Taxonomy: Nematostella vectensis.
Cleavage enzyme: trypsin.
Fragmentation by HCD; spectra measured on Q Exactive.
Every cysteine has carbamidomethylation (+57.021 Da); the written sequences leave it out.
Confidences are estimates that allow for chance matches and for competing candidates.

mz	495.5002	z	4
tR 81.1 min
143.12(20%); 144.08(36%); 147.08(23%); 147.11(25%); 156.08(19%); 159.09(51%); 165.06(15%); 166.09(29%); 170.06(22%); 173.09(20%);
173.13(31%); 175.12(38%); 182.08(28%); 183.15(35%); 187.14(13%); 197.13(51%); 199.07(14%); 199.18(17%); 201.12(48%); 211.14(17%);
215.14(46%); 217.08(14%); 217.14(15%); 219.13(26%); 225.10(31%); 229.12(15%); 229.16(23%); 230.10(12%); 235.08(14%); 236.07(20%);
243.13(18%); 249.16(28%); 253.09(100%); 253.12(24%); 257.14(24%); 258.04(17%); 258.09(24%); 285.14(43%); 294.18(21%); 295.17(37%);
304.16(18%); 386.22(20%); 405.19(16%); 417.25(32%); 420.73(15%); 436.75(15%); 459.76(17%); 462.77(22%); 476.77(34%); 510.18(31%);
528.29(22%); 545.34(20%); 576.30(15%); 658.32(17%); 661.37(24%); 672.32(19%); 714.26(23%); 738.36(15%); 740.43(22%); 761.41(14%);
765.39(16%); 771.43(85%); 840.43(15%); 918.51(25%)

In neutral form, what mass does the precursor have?
Subtract 1.00728 from the m/z and multiply the result by 4: 1977.972 Da.

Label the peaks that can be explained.
175.12: y(1) +R, 304.16: y(2) +E, 417.25: y(3) +L, 545.34: y(4) +K, 771.43: y(6) +PE, 386.22: y(6)++, 918.51: y(7) +F, 459.76: y(7)++, 528.29: y(8)++ +H, 576.30: y(14)+++, 253.09: b(2) +DH, 510.18: b(4) +PC, 714.26: b(6) +FG, 235.08: b(2)-H2O, 225.10: a(2), 672.32: PCFGPI internal

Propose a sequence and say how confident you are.
DHPCFGPIHFPEKLER
Probability correct: 99%

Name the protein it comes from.
heme oxygenase (biliverdin-producing) (NEMVEDRAFT_v1g25425, A7SFB7), residues 58 to 73.

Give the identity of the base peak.
m/z 253.09: b(2), the first 2 residues (DH), charge 1+.

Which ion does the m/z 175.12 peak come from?
Ion: y(1). m/z: 175.12. Corresponds to the last residue (R), charge 1+.